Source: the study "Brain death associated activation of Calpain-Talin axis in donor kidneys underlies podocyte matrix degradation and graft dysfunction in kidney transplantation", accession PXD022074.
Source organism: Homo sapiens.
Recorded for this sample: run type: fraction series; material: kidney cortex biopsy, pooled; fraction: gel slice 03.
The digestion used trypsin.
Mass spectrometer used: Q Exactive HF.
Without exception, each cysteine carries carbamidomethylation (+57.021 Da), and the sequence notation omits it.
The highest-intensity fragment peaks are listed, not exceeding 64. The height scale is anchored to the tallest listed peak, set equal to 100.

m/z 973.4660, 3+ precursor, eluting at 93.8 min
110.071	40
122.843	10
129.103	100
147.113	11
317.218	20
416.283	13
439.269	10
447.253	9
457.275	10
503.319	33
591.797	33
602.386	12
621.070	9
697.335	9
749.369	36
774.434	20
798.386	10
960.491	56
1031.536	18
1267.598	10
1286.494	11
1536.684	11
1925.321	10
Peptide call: SGLKANEPTHFTVDCTEAGEGDVSVGIK
Posterior probability: 90%
Mods: only the fixed ones | Precursor mass error: -0.1 ppm | Explained intensity: 84% | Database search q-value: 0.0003 | Species: Homo sapiens | Measured neutral mass: 2917.376 Da
What each peak is: 110.071 -> imm. H, 129.103 -> y_1-H2O, 147.113 -> y_1, 317.218 -> y_3, 416.283 -> y_4, 439.269 -> b_5-H2O, 457.275 -> b_5, 503.319 -> y_5, 591.797 -> b_11++, 602.386 -> y_6, 749.369 -> b_14++, 774.434 -> y_8, 960.491 -> y_10, 1031.536 -> y_11, 1536.684 -> y_15